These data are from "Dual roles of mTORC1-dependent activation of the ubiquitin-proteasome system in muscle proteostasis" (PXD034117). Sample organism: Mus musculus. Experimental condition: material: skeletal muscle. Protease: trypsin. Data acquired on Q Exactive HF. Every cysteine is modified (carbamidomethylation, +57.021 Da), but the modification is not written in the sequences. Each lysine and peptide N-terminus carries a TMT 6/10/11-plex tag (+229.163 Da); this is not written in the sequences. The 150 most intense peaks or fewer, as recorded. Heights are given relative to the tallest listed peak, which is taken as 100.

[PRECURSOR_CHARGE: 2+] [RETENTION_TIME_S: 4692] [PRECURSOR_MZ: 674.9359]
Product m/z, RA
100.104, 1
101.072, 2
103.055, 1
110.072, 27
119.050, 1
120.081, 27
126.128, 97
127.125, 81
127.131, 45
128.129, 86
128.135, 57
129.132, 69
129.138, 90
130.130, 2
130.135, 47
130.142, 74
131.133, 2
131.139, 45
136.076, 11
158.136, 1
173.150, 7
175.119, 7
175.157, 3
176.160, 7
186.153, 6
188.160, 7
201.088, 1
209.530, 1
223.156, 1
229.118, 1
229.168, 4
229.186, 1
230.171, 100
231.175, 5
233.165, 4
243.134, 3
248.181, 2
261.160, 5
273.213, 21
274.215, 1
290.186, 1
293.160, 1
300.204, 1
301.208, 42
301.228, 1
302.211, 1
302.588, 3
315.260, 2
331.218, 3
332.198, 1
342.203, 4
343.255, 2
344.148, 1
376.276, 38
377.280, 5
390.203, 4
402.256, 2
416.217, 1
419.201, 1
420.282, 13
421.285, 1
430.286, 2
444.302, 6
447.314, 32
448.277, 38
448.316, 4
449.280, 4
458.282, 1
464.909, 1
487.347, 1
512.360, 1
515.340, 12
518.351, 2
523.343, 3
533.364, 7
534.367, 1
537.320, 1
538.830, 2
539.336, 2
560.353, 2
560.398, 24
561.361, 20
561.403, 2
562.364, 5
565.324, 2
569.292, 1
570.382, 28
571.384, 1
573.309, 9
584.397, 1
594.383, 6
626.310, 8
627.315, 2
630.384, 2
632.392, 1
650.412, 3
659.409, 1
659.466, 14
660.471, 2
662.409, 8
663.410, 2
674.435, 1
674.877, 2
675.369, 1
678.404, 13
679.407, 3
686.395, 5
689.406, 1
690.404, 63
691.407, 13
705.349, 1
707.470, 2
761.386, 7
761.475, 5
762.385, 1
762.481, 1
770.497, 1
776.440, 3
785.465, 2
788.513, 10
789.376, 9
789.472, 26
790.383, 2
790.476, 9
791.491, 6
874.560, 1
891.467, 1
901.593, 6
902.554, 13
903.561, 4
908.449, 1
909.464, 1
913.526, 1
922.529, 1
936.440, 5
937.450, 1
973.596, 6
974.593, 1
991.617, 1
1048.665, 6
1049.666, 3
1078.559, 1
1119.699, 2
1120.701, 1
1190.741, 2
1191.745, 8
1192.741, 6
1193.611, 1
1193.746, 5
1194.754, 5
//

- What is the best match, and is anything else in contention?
  1. AFLEVLAK (almost certain, 99%)

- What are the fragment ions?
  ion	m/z
y1	376.276
y2	447.314
y3	560.398
y4	659.466
y5	788.513
y6	901.593
y7	1048.665
b1	301.208
b2	448.277
b3	561.361
b4	690.404
b5	789.472
b6	902.554
b7	973.596
y2-NH3	430.286
y5-H2O	770.497
a1	273.213
a2	420.282
a3	533.364
a4	662.409
a5	761.475
a6	874.560
internal EV	229.118
internal FL-CO	233.165
internal LE	243.134
internal FL	261.160
internal LEV	342.203
internal FLE	390.203
imm(F)	120.081
cleaved tag	230.171
reporter ion	126.128
reporter ion	127.125
reporter ion	127.131
reporter ion	128.129
reporter ion	128.135
reporter ion	129.132
reporter ion	129.138
reporter ion	130.130
reporter ion	130.135
reporter ion	130.142
reporter ion	131.133
reporter ion	131.139
cleaved tag M+1	231.175
a1 M+1	274.215
b1 M+1	302.211
y1 M+1	377.280
a2 M+1	421.285
y2 M+1	448.316
b2 M+1	449.280
a3 M+1	534.367
y3 M+1	561.403
b3 M+1	562.364
y4 M+1	660.471
a4 M+1	663.410
b4 M+1	691.407
a5 M+1	762.481
b5 M+1	790.476
b6 M+1	903.561
b7 M+1	974.593
y7 M+1	1049.666

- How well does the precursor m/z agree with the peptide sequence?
  The theoretical m/z is 674.9339, which gives an error of +3.0 ppm.

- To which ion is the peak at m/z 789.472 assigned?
  The ion b5 gives the peak at m/z 789.472; it corresponds to the first 5 residues (AFLEV), charge 1+.

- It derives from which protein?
  Collagen alpha-1(XII) chain (Col12a1, Q60847), residues 461 to 468.